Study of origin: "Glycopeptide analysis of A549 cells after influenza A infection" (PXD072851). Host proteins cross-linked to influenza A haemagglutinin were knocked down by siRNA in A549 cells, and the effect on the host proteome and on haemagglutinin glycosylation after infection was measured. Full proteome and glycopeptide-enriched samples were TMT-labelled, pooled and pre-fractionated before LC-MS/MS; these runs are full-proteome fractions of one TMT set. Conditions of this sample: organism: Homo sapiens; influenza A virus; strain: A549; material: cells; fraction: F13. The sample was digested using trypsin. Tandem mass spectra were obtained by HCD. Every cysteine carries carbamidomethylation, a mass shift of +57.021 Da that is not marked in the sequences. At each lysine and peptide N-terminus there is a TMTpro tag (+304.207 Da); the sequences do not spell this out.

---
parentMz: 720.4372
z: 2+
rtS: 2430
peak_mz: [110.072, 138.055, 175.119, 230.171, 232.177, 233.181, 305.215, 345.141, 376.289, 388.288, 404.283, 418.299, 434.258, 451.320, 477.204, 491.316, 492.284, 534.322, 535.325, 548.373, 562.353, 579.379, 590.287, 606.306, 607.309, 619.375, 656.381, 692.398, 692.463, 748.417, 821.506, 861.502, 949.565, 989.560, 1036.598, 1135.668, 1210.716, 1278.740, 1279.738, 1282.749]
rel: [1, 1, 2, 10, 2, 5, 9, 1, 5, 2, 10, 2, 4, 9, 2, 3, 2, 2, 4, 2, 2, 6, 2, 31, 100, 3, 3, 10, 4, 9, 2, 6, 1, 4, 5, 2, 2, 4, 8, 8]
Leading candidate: VSQEIQK
Posterior probability: 0.99
Molecular formula: C51[13C]14H112N12[15N]4O19
Monoisotopic mass: 1438.8641 Da
Intensity explained: 27%
Bonds covered: 6 of 6
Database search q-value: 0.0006
From protein: Coiled-coil domain-containing protein 91 (CCDC91, Q7Z6B0)
Position in protein: 351-357
Organism: Homo sapiens
Order taken from the database: none
Identified fragments: y1 = 451.320 | y2 = 579.379 | y3 = 692.463 | y4 = 821.506 | y5 = 949.565 | y6 = 1036.598 | b1 = 404.283 | b2 = 491.316 | b3 = 619.375 | b4 = 748.417 | b5 = 861.502 | b6 = 989.560 | y2-NH3 = 562.353 | a1 = 376.289 | int(SQE) = 345.141 | whole tag = 305.215